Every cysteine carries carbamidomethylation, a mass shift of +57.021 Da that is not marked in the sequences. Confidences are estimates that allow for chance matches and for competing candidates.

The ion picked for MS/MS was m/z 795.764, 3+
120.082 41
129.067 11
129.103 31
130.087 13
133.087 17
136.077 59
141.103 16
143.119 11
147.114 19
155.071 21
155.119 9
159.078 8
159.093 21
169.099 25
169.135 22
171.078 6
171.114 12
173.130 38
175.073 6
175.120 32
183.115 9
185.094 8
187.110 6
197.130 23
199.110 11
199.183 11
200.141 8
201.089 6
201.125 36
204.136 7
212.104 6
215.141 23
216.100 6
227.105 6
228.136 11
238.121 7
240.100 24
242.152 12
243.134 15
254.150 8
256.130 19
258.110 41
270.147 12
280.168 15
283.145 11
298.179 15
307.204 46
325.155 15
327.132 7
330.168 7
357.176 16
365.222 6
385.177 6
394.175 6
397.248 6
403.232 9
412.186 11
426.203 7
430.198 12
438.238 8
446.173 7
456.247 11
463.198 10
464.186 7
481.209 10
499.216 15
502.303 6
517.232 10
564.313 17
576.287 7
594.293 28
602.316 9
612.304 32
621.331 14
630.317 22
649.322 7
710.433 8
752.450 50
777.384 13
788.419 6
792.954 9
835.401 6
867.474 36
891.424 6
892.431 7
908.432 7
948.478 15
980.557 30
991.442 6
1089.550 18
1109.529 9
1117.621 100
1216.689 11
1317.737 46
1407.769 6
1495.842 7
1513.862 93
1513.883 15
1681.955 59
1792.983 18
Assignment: SSTVSLEPAPVTVHIDHLVVER, 99%
Monoisotopic mass: 2384.2700 Da
Backbone bonds with an ion: 13 of 21
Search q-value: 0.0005
From protein: Bridge-like lipid transfer protein family member 3B (BLTP3B, A0JNW5)
Residues: 1330-1351
Residues the ladder does not order: T3-E7, P10-V11, H17-L18, V20-E21
Identified fragments:
175.120 y1
403.232 y3
502.303 y4
752.450 y6
867.474 y7
980.557 y8
1117.621 y9
1216.689 y10
1317.737 y11
1513.862 y13
792.954 y14(2+)
1681.955 y15
175.073 b2
1495.842 y13-H2O
1792.983 y16-H2O
258.110 b3-H2O
357.176 b4-H2O
280.168 int(PVT-H2O)
298.179 int(PVT)
330.168 int(SLE)
365.222 int(PAPV)
397.248 int(PVTV)

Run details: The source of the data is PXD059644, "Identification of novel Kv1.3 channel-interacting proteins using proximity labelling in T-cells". Species of origin: Homo sapiens. The sample: strain: Jurkat clone E6-1; material: cells; medium: RPMI-1640 with 10% FBS. Enzymatic digestion was performed using trypsin. Spectra from Q Exactive. Fragments with a clear isotope pattern were recalculated as singly charged ions.